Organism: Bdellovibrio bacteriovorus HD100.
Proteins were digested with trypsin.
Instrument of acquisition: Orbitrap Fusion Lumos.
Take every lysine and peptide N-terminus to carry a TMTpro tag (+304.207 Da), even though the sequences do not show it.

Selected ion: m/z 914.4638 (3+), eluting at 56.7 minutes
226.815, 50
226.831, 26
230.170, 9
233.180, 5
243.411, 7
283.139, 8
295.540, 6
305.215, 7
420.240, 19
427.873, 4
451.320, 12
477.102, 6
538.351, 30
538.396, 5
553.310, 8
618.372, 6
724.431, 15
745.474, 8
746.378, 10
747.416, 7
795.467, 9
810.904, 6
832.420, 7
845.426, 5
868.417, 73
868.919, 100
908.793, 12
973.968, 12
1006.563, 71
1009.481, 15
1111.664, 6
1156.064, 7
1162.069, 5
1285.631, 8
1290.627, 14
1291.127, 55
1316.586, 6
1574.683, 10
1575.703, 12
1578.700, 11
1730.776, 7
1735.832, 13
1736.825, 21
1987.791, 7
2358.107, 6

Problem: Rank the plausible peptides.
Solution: DVVETTRGEAEEDPNAWSK [firm]

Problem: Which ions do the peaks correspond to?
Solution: 451.320 is y(1); 538.351 is y(2); 724.431 is y(3); 795.467 is y(4); 1006.563 is y(6); 420.240 is b(1); 618.372 is b(3); 747.416 is b(4); 553.310 is b(7)^2+; 746.378 is b(11)^2+; 810.904 is b(12)^2+; 1735.832 is b(13); 868.417 is b(13)^2+; 973.968 is b(15)^2+; 1009.481 is b(16)^2+; 908.793 is precursor-17^3+; 283.139 is internal PNA; 305.215 is whole tag; 868.919 is b(13)^2+ isotope; 1736.825 is b(13) isotope

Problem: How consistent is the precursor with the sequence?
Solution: The calculated m/z comes out at 914.4673, for an error of -3.8 ppm.

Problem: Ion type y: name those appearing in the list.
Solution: y1, y2, y3, y4 and y6.

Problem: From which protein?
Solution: Adventurous gliding motility protein S (aglS, Q6MPL2), residues 135 to 153.